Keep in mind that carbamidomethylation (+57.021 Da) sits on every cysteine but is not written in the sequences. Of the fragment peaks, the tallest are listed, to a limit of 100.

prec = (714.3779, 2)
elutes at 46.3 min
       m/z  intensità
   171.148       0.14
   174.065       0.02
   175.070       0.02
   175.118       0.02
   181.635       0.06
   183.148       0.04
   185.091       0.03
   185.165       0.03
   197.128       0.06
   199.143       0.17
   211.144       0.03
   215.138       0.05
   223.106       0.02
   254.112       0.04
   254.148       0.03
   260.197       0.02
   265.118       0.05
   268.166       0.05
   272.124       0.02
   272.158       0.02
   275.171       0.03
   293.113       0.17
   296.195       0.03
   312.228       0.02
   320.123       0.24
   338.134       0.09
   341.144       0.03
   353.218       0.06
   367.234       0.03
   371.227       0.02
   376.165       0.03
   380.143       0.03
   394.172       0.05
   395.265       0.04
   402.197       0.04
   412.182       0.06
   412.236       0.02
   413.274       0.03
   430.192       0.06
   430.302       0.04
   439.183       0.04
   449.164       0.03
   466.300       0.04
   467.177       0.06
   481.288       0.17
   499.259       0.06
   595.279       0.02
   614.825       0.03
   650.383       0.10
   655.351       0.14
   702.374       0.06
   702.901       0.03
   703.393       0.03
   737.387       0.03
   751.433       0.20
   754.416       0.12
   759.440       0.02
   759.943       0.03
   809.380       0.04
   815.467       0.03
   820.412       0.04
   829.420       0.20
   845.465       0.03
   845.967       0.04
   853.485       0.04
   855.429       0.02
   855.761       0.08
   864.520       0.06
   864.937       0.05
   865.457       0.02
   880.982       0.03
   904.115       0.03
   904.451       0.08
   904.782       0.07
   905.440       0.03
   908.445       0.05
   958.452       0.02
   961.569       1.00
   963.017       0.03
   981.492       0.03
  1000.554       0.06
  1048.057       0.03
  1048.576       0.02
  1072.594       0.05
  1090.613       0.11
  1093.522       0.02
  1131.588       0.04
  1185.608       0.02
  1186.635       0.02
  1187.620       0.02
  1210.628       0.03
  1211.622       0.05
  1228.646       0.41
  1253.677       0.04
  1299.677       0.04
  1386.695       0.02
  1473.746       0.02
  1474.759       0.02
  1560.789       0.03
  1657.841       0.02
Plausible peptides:
- SSYEPITGYGLLK - very likely
Modifications: none; Explained intensity: 38%; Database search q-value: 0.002; Taxon: Saccharomyces cerevisiae; Precursor neutral mass: 1426.741 Da; Order not shown by the fragments: G8-Y9, G10-L11, L12-K13
Ion assignments:
- y9, 961.569
- b3-H2O, 320.123
- y7, 751.433
- y9++, 481.288
- y10, 1090.613
- y6, 650.383
- b3, 338.134
- y8, 864.520
- b4, 467.177
- y10-H2O, 1072.594
- y4, 430.302
- y11, 1253.677
- a4, 439.183
- b4-H2O, 449.164
- int(ITG-H2O), 254.148
- y4-NH3, 413.274
- int(SYE), 380.143
- b2, 175.070
- y2, 260.197
- int(ITG), 272.158

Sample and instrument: The origin of the sample is Saccharomyces cerevisiae. The protease here was trypsin. These are HCD spectra acquired on Orbitrap Eclipse.